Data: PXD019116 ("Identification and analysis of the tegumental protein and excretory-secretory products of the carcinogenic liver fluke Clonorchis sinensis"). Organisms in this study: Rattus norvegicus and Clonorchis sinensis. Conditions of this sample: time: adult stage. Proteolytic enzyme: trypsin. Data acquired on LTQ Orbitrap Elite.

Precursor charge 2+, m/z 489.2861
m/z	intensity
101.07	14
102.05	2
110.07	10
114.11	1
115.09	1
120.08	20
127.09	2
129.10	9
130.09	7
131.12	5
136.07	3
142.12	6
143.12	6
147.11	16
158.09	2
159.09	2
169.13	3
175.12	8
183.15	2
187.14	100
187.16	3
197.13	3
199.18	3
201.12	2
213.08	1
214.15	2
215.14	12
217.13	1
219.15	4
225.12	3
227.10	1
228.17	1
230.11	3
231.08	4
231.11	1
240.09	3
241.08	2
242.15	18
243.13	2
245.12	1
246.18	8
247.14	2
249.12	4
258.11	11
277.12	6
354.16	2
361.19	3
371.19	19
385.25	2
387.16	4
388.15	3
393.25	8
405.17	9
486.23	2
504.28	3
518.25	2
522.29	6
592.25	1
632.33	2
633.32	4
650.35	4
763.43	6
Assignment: TIIQEFVK (0.99)
Modified residues: none; Calculated monoisotopic mass: 976.5593 Da; Precursor error: -1.7 ppm; Bonds covered: 5 of 7; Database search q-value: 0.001; Order not shown by the fragments: T1-I2, I3-Q4
Identified fragments: {"immonium Q": 101.07, "immonium E": 102.05, "immonium F": 120.08, "y1-H2O+": 129.10, "y1-NH3+": 130.09, "y1+": 147.11, "a2+": 187.14, "b2-H2O+": 197.13, "IQ-CO internal": 214.15, "b2+": 215.14, "FV-CO internal": 219.15, "y2-H2O+": 228.17, "QE-CO internal": 230.11, "QE-H2O internal": 240.09, "IQ internal": 242.15, "y2+": 246.18, "FV internal": 247.14, "EF-CO internal": 249.12, "QE internal": 258.11, "EF internal": 277.12, "IQE internal": 371.19, "QEF-H2O internal": 387.16, "y3+": 393.25, "QEF internal": 405.17, "y4-H2O+": 504.28, "IQEF internal": 518.25, "y4+": 522.29, "y5-H2O+": 632.33, "y5-NH3+": 633.32, "y6+": 763.43}